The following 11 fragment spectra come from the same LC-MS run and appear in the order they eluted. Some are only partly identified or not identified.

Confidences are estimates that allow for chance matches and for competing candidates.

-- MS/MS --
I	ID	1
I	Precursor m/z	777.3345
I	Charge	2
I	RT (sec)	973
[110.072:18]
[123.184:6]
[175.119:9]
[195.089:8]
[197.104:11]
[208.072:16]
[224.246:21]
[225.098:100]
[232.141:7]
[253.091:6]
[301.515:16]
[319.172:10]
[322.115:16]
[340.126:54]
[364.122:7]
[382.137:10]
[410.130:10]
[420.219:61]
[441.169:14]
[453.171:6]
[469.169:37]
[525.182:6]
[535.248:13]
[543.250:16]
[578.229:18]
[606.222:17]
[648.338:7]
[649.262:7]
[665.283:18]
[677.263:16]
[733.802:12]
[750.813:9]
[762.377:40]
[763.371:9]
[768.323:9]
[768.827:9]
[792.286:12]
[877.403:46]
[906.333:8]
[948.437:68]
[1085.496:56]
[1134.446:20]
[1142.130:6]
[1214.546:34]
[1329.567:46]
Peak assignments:
ion	m/z
y1	175.119
y2	232.141
y3	319.172
y4	420.219
y5	535.248
y6	648.338
y7	762.377
y8	877.403
y9	948.437
y10	1085.496
y10^2	543.250
y11	1214.546
y12	1329.567
y12^2	665.283
b2	225.098
b3	340.126
b4	469.169
b5	606.222
b6	677.263
b7	792.286
b8	906.333
b10	1134.446
b3-18	322.115
a2	197.104
a4	441.169
a5	578.229
precursor-18^2	768.323
precursor-17^2	768.827
HD internal	253.091
HDE internal	382.137
DEHA internal	453.171
immonium H	110.072
Proposed sequence: SHDEHADNLDTSGR [0.99]
Monoisotopic mass: 1552.6502 Da | Error: +2.7 ppm | Measured neutral mass: 1552.654 Da | Stretches of unproven order: S1-H2

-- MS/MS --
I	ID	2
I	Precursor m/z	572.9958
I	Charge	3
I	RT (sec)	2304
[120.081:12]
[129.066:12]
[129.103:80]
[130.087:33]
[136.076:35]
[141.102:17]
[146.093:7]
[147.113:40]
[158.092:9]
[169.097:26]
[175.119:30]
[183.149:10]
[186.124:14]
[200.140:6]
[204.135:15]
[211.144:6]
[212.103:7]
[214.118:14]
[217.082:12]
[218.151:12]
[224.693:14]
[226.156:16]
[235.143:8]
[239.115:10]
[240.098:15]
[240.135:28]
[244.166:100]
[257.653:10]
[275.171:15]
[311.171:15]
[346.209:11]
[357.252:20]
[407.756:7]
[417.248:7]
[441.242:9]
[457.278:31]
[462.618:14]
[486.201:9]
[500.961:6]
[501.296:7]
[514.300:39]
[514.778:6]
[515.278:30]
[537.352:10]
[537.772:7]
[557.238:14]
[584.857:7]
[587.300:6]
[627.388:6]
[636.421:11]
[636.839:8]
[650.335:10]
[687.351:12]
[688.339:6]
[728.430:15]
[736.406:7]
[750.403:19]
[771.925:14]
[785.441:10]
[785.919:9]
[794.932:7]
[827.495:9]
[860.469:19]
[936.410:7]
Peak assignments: nothing assigned
Proposed sequence: no confident match
Measured neutral mass: 1715.966 Da

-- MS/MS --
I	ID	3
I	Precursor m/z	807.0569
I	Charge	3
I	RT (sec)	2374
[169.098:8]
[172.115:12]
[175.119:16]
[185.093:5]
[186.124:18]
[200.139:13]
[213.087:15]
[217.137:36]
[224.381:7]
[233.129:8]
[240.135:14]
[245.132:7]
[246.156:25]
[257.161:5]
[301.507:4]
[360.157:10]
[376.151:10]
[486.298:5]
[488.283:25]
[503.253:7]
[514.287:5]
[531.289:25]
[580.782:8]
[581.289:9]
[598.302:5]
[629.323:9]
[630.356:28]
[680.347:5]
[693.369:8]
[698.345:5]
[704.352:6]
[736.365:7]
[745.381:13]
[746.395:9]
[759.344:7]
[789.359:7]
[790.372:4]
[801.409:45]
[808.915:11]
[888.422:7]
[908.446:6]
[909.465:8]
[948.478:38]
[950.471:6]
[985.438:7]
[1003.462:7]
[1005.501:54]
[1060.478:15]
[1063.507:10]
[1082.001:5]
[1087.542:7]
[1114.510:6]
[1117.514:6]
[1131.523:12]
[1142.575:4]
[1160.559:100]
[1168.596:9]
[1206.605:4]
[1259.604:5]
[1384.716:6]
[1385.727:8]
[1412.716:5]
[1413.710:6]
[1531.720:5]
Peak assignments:
ion	m/z
y1	175.119
y2	246.156
y4	488.283
y6	704.352
y7	801.409
y8	948.478
y9	1063.507
y10	1160.559
y10^2	580.782
y12^2	680.347
y14	1531.720
y20^2	1082.001
y21^2	1117.514
b2	257.161
b6	629.323
b7	789.359
b8	888.422
b10	1060.478
b11	1131.523
b12	1259.604
b2-17	240.135
b21-17^2	1114.510
PD-28 internal	185.093
AK internal	200.139
PD internal	213.087
PDF internal	360.157
y10^2+i	581.289
Proposed sequence: K[Carbamidomethyl]ATGVDC[Carbamidomethyl]VGDAKPDFPTDLEAR [0.65]; [Carbamidomethyl]-KATGVDC[Carbamidomethyl]VGDAKPDFPTDLEAR [0.25]
Same sequence; the site is what is uncertain.
Species: Streptomyces peucetius | Measured neutral mass: 2418.149 Da

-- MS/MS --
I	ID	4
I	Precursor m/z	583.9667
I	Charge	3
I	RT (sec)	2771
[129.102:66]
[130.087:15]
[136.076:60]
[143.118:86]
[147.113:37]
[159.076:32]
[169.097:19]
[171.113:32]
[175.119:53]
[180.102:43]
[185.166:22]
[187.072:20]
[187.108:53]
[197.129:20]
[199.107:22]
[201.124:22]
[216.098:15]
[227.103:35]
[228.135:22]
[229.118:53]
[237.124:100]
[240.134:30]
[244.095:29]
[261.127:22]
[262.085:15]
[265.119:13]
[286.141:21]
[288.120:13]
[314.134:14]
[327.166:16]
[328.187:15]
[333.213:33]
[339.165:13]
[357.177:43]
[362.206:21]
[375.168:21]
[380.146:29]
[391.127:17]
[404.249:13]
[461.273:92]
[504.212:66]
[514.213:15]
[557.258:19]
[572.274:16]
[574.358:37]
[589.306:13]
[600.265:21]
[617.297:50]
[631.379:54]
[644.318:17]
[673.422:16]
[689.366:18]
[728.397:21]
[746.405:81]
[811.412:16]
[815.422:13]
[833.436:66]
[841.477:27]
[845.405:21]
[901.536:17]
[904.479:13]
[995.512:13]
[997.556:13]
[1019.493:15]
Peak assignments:
ion	m/z
y1	147.113
y3	333.213
y4	404.249
y5	461.273
y6	574.358
y7	631.379
y8	746.405
y9	833.436
y10	904.479
y11	1019.493
b2	261.127
b3	375.168
b4	504.212
b5	617.297
b7	845.405
y1-18	129.102
y1-17	130.087
y8-18	728.397
y9-18	815.422
b2-64	197.129
b5-17	600.265
a5	589.306
GAS internal	216.098
GLG internal	228.135
N[Deamidated]GL internal	286.141
NEL-18 internal	339.165
NEL internal	357.177
M[Oxidation]NE internal	391.127
Proposed sequence: LM[Oxidation]NELLDASN[Deamidated]GLGASVK via the M+1 peak [0.90]
Monoisotopic mass: 1747.8662 Da | Species: Streptomyces peucetius | Measured neutral mass: 1748.878 Da (M+1 peak) | Stretches of unproven order: L1-M2, S15-V16

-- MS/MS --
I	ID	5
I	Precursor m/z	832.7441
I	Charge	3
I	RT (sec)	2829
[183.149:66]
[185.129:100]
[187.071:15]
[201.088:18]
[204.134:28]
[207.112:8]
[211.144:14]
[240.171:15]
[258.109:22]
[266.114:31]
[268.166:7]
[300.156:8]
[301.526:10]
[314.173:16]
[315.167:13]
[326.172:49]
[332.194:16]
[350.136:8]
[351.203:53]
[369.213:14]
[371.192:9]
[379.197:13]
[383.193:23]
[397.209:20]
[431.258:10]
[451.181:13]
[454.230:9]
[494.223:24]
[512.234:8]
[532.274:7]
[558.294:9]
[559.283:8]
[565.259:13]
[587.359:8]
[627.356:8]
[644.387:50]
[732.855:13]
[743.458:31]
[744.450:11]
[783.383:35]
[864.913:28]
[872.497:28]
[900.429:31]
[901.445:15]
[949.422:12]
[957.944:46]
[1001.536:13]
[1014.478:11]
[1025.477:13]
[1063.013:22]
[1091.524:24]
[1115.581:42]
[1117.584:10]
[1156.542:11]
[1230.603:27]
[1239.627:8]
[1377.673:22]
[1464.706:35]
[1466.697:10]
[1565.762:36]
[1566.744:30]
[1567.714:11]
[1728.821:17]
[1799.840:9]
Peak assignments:
ion	m/z
y2	204.134
y3	332.194
y4	431.258
y5	587.359
y6	644.387
y7	743.458
y8	872.497
y9	1001.536
y10	1115.581
y10^2	558.294
y11	1230.603
y12	1377.673
y13	1464.706
y13^2	732.855
y14	1565.762
y14^2	783.383
y15	1728.821
y15^2	864.913
y16	1799.840
y16^2	900.429
y17^2	957.944
y18^2	1014.478
y19^2	1063.013
y20^2	1091.524
b2	185.129
b3	314.173
b4	371.192
y3-17	315.167
y6-17	627.356
y17-17^2	949.422
PI-28 internal	183.149
EG internal	187.071
AE internal	201.088
PI internal	211.144
AEG internal	258.109
GPI internal	268.166
IDA internal	300.156
PID internal	326.172
DAY internal	350.136
GPID internal	383.193
EGPI internal	397.209
DAYT internal	451.181
Proposed sequence: LAEGPIDAYTSFDNEEVGRVQGK via the M+1 peak [0.99]
Monoisotopic mass: 2494.1976 Da | Species: Streptomyces peucetius | Measured neutral mass: 2495.210 Da (M+1 peak) | Stretches of unproven order: L1-A2, G22-K23

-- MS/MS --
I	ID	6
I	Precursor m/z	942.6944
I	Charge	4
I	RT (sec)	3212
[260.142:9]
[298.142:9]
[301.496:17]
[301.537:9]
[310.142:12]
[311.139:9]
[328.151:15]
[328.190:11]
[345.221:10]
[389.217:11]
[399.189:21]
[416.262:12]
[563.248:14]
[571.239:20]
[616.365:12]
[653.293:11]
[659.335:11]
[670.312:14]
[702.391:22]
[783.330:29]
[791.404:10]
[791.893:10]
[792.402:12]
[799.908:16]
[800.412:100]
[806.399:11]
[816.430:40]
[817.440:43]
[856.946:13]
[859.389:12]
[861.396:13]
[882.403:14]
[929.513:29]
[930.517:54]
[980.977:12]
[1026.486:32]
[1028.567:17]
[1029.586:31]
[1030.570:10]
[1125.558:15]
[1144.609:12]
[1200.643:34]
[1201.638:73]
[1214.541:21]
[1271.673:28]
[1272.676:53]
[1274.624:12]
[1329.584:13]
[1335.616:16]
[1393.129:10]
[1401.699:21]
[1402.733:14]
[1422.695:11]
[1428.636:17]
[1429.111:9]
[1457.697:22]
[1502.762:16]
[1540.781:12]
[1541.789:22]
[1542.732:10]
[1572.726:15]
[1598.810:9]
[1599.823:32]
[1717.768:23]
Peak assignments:
ion	m/z
y6	659.335
y7	806.399
y9	1026.486
y10	1125.558
y13	1457.697
y14	1572.726
y17^2	980.977
b3	328.190
b6	670.312
b6-17	653.293
Proposed sequence: VDLNNNADFTDDTLMKPYKN[Deamidated]GFQVGYFGKDDPK [0.90]
Monoisotopic mass: 3766.7461 Da | Error: +0.6 ppm | Measured neutral mass: 3766.748 Da | Stretches of unproven order: V1-L3, A7-K16, P17-K19, G21-Q23, G25-Y26, G28-K33

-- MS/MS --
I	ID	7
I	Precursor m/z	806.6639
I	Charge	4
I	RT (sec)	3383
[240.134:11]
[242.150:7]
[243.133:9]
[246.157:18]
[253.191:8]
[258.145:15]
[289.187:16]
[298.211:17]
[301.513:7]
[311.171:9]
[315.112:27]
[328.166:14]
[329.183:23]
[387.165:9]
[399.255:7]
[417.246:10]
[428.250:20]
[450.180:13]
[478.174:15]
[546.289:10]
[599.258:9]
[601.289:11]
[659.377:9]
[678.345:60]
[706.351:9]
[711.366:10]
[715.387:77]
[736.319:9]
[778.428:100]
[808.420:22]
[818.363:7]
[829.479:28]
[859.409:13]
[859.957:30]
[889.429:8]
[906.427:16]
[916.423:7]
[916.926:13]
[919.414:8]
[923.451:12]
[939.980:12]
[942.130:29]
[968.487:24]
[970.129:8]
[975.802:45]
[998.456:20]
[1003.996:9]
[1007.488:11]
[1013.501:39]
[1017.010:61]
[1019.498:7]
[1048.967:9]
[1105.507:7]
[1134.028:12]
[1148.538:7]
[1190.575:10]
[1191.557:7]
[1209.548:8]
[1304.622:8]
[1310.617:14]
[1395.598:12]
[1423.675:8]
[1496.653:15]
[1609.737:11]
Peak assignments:
ion	m/z
y3	289.187
y4	417.246
y5	546.289
y6	659.377
y8	829.479
y13^2	715.387
y15^2	808.420
y18^2	1003.996
y24^3	889.429
y26^3	942.130
y27^3	975.802
y28^3	1013.501
b3	298.211
b4	399.255
Proposed sequence: ALLTGTTEGRTDYLDADLRDTDGILEQAAK via the M+1 peak [0.90]
Monoisotopic mass: 3221.6052 Da | Measured neutral mass: 3222.626 Da (M+1 peak) | Stretches of unproven order: A1-L2, G5-T6, T7-D12, Y13-D15, A16-D17, L18-D22, G23-I24, A28-K30

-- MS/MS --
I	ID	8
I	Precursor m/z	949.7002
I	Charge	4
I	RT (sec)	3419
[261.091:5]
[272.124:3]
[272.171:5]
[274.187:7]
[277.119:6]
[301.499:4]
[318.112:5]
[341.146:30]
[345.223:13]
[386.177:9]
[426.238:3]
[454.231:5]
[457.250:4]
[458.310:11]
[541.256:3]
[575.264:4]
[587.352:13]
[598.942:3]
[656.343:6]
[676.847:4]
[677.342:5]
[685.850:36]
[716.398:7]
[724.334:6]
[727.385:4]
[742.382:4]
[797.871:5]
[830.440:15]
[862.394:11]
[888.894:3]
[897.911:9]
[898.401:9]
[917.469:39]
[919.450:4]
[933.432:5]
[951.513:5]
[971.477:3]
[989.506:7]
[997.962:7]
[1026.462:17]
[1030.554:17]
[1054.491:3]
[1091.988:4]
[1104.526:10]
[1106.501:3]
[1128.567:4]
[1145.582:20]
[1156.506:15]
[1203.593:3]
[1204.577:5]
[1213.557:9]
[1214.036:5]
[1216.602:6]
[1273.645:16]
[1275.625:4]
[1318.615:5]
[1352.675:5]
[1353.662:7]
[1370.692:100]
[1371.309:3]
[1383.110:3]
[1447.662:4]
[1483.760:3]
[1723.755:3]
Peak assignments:
ion	m/z
y2	274.187
y3	345.223
y4	458.310
y5	587.352
y6	716.398
y7	830.440
y8	917.469
y9	1030.554
y10	1145.582
y11	1216.602
y12	1273.645
y13	1370.692
y13^2	685.850
y14	1483.760
y14^2	742.382
y34^3	1213.557
b3	386.177
b9	989.506
b10	1104.526
b11	1203.593
b12	1318.615
b13	1447.662
b13^2	724.334
b14^2	797.871
b15	1723.755
b15^2	862.394
b15^3	575.264
b16^2	897.911
b16^3	598.942
b17^2	933.432
b18^2	997.962
b19^2	1026.462
b20^2	1091.988
b21^2	1156.506
b26^2	1383.110
y10-17	1128.567
y13-18	1352.675
y13-17	1353.662
y13-18^2	676.847
y13-17^2	677.342
b9-18	971.477
b16-18^2	888.894
ME internal	261.091
EAA internal	272.124
EF internal	277.119
EGM internal	318.112
PGAD internal	341.146
PGADL internal	454.231
Proposed sequence: RNDKSTSTVDVDEFEAAEGMELPGADLSNEELAVR via the M+1 peak [0.99]
Monoisotopic mass: 3793.7589 Da | Species: Streptomyces peucetius | Measured neutral mass: 3794.772 Da (M+1 peak) | Stretches of unproven order: N2-D3, K4-V9, V34-R35

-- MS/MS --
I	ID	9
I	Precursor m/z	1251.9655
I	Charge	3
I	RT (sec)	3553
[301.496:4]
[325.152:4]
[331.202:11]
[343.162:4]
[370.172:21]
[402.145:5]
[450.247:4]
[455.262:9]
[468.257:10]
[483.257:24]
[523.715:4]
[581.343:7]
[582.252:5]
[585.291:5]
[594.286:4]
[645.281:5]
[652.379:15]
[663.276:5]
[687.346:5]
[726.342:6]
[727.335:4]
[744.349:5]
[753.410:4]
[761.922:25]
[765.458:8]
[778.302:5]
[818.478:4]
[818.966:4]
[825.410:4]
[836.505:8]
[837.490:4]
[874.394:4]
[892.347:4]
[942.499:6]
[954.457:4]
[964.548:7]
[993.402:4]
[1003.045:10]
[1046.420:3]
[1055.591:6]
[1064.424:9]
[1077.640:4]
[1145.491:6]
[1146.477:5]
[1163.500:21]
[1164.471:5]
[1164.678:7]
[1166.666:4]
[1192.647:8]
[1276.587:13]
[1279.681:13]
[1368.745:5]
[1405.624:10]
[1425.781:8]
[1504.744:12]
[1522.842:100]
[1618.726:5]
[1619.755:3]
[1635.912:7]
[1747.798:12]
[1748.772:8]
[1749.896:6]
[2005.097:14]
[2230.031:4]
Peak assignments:
ion	m/z
y3	331.202
y4	468.257
y5	581.343
y6	652.379
y7	765.458
y8	836.505
y9	964.548
y10	1077.640
y11	1164.678
y13	1368.745
y14	1425.781
y15	1522.842
y15^2	761.922
y16	1635.912
y16^2	818.478
y20	2005.097
y20^2	1003.045
b6	663.276
b7	778.302
b8	892.347
b9	993.402
b10	1064.424
b11	1163.500
b11^2	582.252
b12	1276.587
b13	1405.624
b15	1618.726
b16	1747.798
b16^2	874.394
b21	2230.031
y4-18	450.247
y15-17^2	753.410
b4-18	402.145
b10-18	1046.420
b10-18^2	523.715
b11-18	1145.491
b11-17	1146.477
b14-17^2	744.349
EVN-18 internal	325.152
EVN internal	343.162
PSAN internal	370.172
PSANL internal	483.257
Proposed sequence: SC[Carbamidomethyl]TAKDDNTAVIEVNEPSANLPGGFSLQALAIHSPK via the M+2 peak [0.99]
Monoisotopic mass: 3750.8523 Da | Measured neutral mass: 3752.875 Da (M+2 peak) | Stretches of unproven order: S1-D6, V14-N15, P17-N20, G24-F25, S34-K36

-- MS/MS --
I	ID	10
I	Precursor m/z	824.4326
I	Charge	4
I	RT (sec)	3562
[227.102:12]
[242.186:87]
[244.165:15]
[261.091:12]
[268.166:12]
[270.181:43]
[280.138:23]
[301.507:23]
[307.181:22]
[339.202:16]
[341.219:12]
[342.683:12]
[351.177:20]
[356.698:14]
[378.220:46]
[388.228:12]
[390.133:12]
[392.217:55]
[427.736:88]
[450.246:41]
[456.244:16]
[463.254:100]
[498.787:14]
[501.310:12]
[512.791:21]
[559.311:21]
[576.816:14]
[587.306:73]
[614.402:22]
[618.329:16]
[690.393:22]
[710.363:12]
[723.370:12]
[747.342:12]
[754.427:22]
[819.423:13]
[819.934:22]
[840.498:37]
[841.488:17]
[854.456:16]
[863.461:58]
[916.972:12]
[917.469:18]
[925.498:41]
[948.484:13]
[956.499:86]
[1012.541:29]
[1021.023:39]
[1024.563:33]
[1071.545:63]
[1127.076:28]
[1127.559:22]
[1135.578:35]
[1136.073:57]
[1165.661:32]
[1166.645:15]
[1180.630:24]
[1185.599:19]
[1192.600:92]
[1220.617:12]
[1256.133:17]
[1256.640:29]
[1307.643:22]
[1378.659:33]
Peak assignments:
ion	m/z
y4	388.228
y5	501.310
y6	614.402
y8	840.498
y11	1165.661
y13^2	754.427
y14^2	819.934
y15^2	863.461
y16^2	956.499
y17^2	1021.023
y18^2	1071.545
y19^2	1135.578
y21^2	1220.617
y22^2	1256.133
b3	280.138
b4	351.177
b5	450.246
b6	587.306
b7^2	342.683
b8^2	392.217
b9	854.456
b9^2	427.736
b10	925.498
b10^2	463.254
b11	1024.563
b11^2	512.791
b12^2	576.816
b19^3	710.363
y19-17^2	1127.076
b13-18^2	618.329
b16-18^2	819.423
a6	559.311
EP internal	227.102
PVA internal	268.166
PVAA internal	339.202
VAAV internal	341.219
y19^2+i	1136.073
y22^2+i	1256.640
Proposed sequence: AAHAVHPVAAVQTEWSMWRPVEPELLAAAR via the M+1 peak [0.98]
Monoisotopic mass: 3292.6928 Da | Measured neutral mass: 3293.701 Da (M+1 peak) | Stretches of unproven order: A1-H3, W18-R19, P20-E22, P23-E24, A27-R30

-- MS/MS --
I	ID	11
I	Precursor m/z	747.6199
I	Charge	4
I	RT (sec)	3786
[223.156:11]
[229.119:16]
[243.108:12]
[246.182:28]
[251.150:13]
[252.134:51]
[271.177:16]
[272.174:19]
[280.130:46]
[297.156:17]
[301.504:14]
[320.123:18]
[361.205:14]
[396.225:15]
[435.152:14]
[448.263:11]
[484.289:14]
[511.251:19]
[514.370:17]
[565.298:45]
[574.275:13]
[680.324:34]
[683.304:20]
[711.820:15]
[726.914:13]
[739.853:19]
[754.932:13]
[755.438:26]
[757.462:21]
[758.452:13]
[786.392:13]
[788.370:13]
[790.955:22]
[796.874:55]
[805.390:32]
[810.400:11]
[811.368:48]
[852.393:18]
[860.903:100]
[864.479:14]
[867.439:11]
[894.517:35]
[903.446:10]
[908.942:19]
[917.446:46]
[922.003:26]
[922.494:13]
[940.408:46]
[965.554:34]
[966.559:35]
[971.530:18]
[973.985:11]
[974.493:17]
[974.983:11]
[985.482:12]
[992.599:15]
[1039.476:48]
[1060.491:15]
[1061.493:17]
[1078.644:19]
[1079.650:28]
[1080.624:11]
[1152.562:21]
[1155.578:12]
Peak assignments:
ion	m/z
y2	246.182
y3	361.205
y5	565.298
y6	680.324
y7	811.368
y8	940.408
y9	1039.476
y10	1152.562
b14^2	683.304
b15^2	739.853
b16^2	796.874
b17^2	860.903
b17^3	574.275
b18^2	917.446
b19^2	973.985
b17-17^2	852.393
VE internal	229.119
NQ internal	243.108
DGF internal	320.123
DGFD internal	435.152
b19^2+i	974.493
Proposed sequence: GAGLGGGHDEREQTLNQLLVEMDGFDVK via the M+2 peak [0.90]
Monoisotopic mass: 2984.4298 Da | Species: Streptomyces peucetius | Measured neutral mass: 2986.450 Da (M+2 peak) | Stretches of unproven order: G1-T14, G24-F25, V27-K28

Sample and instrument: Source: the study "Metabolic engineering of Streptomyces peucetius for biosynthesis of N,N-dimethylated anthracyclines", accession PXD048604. Material from Streptomyces peucetius subsp. caesius was analysed. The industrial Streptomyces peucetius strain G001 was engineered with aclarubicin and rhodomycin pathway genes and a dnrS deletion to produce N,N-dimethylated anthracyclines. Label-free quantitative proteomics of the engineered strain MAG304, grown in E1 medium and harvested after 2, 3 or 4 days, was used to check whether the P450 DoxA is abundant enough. Proteolytic enzyme: trypsin. Data were collected with HCD fragmentation on Q Exactive HF.